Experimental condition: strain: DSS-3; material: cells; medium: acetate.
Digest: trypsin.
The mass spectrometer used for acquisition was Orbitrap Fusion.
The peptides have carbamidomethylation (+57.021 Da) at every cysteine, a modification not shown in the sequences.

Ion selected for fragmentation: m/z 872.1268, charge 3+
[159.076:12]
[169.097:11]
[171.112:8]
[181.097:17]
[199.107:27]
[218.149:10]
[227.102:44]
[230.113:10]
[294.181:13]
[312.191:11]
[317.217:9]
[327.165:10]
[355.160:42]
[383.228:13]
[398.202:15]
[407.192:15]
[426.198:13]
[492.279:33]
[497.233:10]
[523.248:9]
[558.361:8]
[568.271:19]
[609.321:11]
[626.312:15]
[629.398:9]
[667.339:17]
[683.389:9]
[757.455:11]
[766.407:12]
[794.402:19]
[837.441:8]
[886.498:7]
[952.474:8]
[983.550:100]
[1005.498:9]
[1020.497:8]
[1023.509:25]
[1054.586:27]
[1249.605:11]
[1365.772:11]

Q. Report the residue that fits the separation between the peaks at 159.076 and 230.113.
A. With a residue mass of 71.037, alanine (A) matches the gap of 71.037.

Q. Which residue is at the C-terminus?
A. Lysine (K).

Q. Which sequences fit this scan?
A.
1) SAAPAPEQSLAPEPTLAPEQAAAVVAK (0.99)

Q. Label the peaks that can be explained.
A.
- b2, 159.076
- AP internal, 169.097
- AV internal, 171.112
- PT-H2O internal, 181.097
- PT internal, 199.107
- y2, 218.149
- PE internal, 227.102
- b3, 230.113
- PTL-H2O internal, 294.181
- PTL internal, 312.191
- y3, 317.217
- b4, 327.165
- PEQ internal, 355.160
- PTLA internal, 383.228
- b5, 398.202
- APEQ internal, 426.198
- y10(2+), 492.279
- PEQAA internal, 497.233
- PAPEQ internal, 523.248
- y6, 558.361
- PEQAAA internal, 568.271
- PEPTLA internal, 609.321
- PEQSLA internal, 626.312
- y7, 629.398
- y14(2+), 683.389
- y8, 757.455
- y9, 886.498
- b10, 952.474
- y10, 983.550
- b11-H2O, 1005.498
- b11, 1023.509
- y11, 1054.586
- b13, 1249.605
- y14, 1365.772

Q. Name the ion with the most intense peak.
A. At m/z 983.550 the ion is y10, which denotes the last 10 residues (PEQAAAVVAK), charge 1+.